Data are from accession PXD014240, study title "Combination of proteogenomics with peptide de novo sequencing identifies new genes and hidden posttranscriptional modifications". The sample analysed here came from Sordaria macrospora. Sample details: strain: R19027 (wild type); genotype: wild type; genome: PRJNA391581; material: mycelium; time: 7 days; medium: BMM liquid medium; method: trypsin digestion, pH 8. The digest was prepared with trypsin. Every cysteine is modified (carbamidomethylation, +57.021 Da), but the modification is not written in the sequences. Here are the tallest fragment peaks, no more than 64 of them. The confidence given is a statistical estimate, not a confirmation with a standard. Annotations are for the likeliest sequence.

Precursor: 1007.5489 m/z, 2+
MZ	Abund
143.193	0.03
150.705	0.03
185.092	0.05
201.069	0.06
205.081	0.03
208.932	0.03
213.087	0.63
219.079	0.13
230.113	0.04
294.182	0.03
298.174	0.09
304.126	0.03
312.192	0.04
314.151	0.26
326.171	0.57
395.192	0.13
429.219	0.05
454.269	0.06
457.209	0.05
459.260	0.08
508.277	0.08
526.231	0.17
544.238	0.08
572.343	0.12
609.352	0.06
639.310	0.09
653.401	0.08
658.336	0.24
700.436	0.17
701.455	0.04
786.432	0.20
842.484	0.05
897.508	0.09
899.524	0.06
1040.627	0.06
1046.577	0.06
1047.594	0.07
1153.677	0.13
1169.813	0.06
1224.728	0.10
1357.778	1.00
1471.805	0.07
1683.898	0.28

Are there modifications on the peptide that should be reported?
No, there is none to report.

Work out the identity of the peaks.
ion	m/z
internal PD-CO	185.092
b2-H2O	201.069
y2	205.081
internal PD	213.087
b2	219.079
internal IPT-H2O	294.182
internal SIP	298.174
internal IPT	312.192
b3-H2O	314.151
internal IPD	326.171
b4	429.219
internal PTLF	459.260
b5-H2O	526.231
b5	544.238
internal PTLFL	572.343
b6-H2O	639.310
y7	658.336
internal PTLFLK	700.436
y8	786.432
y9	899.524
y10	1046.577
y13	1357.778

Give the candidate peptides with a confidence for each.
MSIPDIPTLFLKPATALAD - 0.99

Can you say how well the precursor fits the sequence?
The theoretical m/z is 1007.5501, which gives an error of -1.2 ppm.

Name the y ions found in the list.
y2, y7, y8, y9, y10 and y13.